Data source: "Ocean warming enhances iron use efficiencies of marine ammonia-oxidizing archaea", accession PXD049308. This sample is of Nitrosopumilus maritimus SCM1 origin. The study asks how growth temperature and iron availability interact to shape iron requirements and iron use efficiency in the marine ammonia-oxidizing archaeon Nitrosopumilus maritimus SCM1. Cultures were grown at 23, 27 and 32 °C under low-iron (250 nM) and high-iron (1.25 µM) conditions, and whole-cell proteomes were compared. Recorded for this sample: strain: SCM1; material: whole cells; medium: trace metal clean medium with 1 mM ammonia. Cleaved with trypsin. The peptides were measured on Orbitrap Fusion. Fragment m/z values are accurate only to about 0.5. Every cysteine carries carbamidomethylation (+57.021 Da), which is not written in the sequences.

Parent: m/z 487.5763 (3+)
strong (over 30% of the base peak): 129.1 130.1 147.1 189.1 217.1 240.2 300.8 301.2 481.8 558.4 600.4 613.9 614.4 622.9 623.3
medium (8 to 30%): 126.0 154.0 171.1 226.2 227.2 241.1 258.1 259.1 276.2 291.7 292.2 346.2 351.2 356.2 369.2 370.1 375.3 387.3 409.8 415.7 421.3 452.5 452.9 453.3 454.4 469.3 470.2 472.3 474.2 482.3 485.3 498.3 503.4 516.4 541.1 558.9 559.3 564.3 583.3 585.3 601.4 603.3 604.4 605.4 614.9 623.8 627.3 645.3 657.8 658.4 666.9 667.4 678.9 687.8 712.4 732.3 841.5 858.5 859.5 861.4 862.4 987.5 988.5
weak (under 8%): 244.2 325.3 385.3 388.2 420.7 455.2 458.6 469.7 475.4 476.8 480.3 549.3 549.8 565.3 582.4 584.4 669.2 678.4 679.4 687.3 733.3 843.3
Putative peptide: SEEKEEEPKVEK
Conf.: 99%
Modifications: none
Monoisotopic mass: 1459.7042 Da
Protein's organism: Nitrosopumilus maritimus
Measured neutral mass: 1459.707 Da
Peak labels: y1 +K 147.1, y2 +E 276.2, y3 +V 375.3, y4 +K 503.4, y5 +P 600.4, y5++ 300.8, y7 +EE 858.5, y8 +E 987.5, y9++ +K 558.4, y10++ +E 622.9, y11++ +E 687.8, y11+++ 458.6, b2 +SE 217.1, b3 +E 346.2, b4 +K 474.2, b5 +E 603.3, b6 +E 732.3, b7 +E 861.4, b11++ 657.8, y1-H2O 129.1, y2-H2O 258.1, y5-H2O 582.4, y7-H2O++ 420.7, y11-H2O++ 678.4, b5-H2O 585.3, b7-H2O 843.3, a2 189.1, y4-H2O or y8-H2O++ 485.3, parent-H2O+++ 481.8, y5 isotope 601.4, b6 isotope 733.3, b7 isotope 862.4